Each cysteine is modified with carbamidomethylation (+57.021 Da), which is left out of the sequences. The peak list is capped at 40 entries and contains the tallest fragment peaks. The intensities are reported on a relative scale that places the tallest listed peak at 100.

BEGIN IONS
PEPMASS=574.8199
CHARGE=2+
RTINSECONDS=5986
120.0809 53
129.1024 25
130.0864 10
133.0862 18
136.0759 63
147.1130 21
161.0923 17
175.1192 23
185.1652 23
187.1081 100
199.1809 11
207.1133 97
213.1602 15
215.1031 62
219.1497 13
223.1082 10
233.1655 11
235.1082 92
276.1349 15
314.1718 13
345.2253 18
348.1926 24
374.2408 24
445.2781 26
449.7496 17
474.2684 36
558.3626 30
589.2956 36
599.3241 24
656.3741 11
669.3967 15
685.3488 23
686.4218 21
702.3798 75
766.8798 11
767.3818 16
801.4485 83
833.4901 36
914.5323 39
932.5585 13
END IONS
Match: SFIVLDEIGR, almost certain
Molecular formula: C52H85N13O16
Calculated mass: 1147.6237 Da
Explained intensity: 50%
Backbone bonds with an ion: 7 of 9
Source protein: DNA mismatch repair protein MutS (mutS, Q8RFK2)
Species: Fusobacterium nucleatum
Observed mass: 1147.625 Da
Annotation: immonium F at 120.08, y1 at 175.12, int(IV-CO) at 185.17, a2 at 207.11, int(IV) at 213.16, b2 at 235.11, y3 at 345.23, b3 at 348.19, y4 at 474.27, y5 at 589.30, y6-NH3 at 685.35, y6 at 702.38, y7 at 801.45, y8 at 914.53

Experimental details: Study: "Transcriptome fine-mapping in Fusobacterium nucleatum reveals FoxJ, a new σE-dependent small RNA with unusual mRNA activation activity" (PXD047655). Sample origin: Fusobacterium nucleatum subsp. nucleatum ATCC 23726. The sample: strain: ATCC 23726; material: cells; genome: NZ_CP028109.1. Peptides were generated by digestion with trypsin. Spectra from Orbitrap Fusion, fragmentation method HCD.